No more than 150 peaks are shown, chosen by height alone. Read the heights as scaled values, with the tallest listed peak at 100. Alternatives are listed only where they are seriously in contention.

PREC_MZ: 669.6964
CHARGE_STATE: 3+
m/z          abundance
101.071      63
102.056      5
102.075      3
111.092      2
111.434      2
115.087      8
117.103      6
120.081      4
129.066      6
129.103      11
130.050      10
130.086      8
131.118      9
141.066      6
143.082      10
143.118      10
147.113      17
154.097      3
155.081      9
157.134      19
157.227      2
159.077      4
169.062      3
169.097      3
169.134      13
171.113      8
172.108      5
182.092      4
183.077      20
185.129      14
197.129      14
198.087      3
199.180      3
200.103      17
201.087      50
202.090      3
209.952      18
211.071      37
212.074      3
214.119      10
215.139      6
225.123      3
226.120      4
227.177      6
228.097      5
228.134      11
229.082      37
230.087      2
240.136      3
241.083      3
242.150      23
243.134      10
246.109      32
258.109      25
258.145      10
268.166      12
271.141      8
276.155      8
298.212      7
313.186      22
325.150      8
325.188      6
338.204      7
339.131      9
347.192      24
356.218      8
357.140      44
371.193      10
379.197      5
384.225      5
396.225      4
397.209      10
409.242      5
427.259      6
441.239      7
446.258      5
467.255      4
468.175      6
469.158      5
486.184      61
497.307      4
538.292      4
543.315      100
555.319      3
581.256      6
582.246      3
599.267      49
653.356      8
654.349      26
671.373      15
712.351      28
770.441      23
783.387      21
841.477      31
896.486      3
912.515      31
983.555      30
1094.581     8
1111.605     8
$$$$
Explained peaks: y1 +K 147.113; y2 +E 276.155; y3 +A 347.192; y4 +V 446.258; y5 +P 543.315; y6 +Q 671.373; y7 +V 770.441; y8 +A 841.477; y9 +A 912.515; y10 +A 983.555; y11 +Q 1111.605; b2 +(+42.01)-DA 229.082; b3 +Q 357.140; b4 +E 486.184; b5 +L 599.267; b6 +L 712.351; b7 +A 783.387; y1-H2O 129.103; y1-NH3 130.086; y2-H2O 258.145; y6-H2O 653.356; y6-NH3 654.349; y11-NH3 1094.581; b2-H2O 211.071; b3-H2O 339.131; b4-H2O 468.175; b4-NH3 469.158; b5-H2O 581.256; b5-NH3 582.246; a1 130.050; a2 201.087; internal AA-CO 115.087; internal AA 143.082; internal AV-CO 143.118; internal LA-CO 157.134; internal PV-CO 169.134; internal AV 171.113; internal AQ-CO 172.108; internal LA 185.129; internal PV 197.129; internal LL-CO 199.180; internal AQ 200.103; internal AAA 214.119; internal EL-CO 215.139; internal EL-H2O 225.123; internal QP 226.120; internal LL 227.177; internal VQ 228.134; internal IQ 242.150; internal EL 243.134; internal QE 258.109; internal PVA 268.166; internal QAA 271.141; internal LLA 298.212; internal AIQ 313.186; internal VQP 325.188; internal ELL-H2O 338.204; internal ELL 356.218; internal QEL 371.193; internal AIQA 384.225; internal AVQP 396.225; internal PVAE 397.209; Q immonium 101.071; E immonium 102.056; Q immonium M+1 102.075; a2 M+1 202.090; b2-H2O M+1 212.074; b2 M+1 230.087
Top hit: (+42.01)-DAQELLAIQAAAVQPVAEK
Confidence: highly likely
Mods: acetylation on the N-terminus; Chemical formula: C88H147N23O30; Monoisotopic mass: 2006.0684 Da; Backbone bonds with an ion: 17 of 18; Taxon: Cupriavidus necator; Neutral mass: 2006.067 Da

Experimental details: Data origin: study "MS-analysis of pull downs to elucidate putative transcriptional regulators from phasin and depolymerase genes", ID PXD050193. Origin (species): Cupriavidus necator H16. Promoter pull-down assays with crude protein extracts of a Ralstonia eutropha (Cupriavidus necator) H16-derived PHA copolymer-producing strain were used to find putative transcriptional regulators of the phasin gene phaP1 and the depolymerase genes phaZ3 and phaZ5. Extracts came from the growth phase (24 h, basal PHA) and the PHA-accumulation phase (72 h) on canola oil. Biotinylated promoter DNA on streptavidin magnetic beads pulled down proteins from French-press lysates. Eluates were separated by SDS-PAGE, then in-gel reduced, alkylated and trypsin-digested, and desalted on C18 StageTips. Analysis used a 50 cm C18 nanoLC column on a Q Exactive HF, DDA top10 HCD. Sample conditions: strain: Re2058/pCB113 (derived from H16); material: promoter pull-down eluate from crude protein extract; medium: mineral salts medium with canola oil and urea; treatment: promoter DNA pull-down. Peptides were produced with trypsin as the protease. MS instrument: Q Exactive HF. Fragments with a clear isotope pattern were recalculated as singly charged ions.